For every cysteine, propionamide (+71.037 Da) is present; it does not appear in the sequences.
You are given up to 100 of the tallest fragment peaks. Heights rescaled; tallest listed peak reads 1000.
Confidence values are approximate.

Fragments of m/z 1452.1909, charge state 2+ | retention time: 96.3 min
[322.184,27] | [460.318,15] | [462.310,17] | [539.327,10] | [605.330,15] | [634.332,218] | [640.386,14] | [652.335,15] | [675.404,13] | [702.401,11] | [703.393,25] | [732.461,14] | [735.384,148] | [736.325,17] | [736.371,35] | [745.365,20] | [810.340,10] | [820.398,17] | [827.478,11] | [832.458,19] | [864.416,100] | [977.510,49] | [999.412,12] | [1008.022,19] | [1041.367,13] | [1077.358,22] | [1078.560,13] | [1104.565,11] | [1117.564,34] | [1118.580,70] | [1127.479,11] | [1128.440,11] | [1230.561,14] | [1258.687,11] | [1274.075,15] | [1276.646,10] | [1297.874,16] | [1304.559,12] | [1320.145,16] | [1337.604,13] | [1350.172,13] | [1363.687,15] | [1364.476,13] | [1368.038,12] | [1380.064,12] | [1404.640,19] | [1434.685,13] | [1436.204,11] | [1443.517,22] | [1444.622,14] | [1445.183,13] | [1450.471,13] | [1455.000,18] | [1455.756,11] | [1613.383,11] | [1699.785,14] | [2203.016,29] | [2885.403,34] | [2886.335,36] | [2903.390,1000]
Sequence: VFLETLEDGISASSDFNTLETPSQFR
Estimated confidence: highly likely, 90%
Other candidates: -
Modifications: none; Chemical formula: C128H195N31O46; Error: -6.9 ppm; Backbone bonds with an ion: 10 of 25; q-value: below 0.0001; Neutral mass: 2902.367 Da; Residues whose order the peaks leave open: V1-L6, D8-I10, A12-N17, P22-Q24, F25-R26
Identified fragments:
- 322.184: y2
- 634.332: y5
- 675.404: a6
- 703.393: b6
- 735.384: y6
- 832.458: b7
- 864.416: y7
- 977.510: y8
- 1078.560: y9
- 1117.564: b10
- 1320.145: y24-H2O²⁺
- 1699.785: y15
- 2903.390: parent

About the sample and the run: This one is from Homo sapiens. Sample conditions: material: cerebral cortex; clinical group: chronic traumatic encephalopathy; extract: sarkosyl-insoluble fraction. The digest was prepared with trypsin. The spectra were recorded on timsTOF Pro.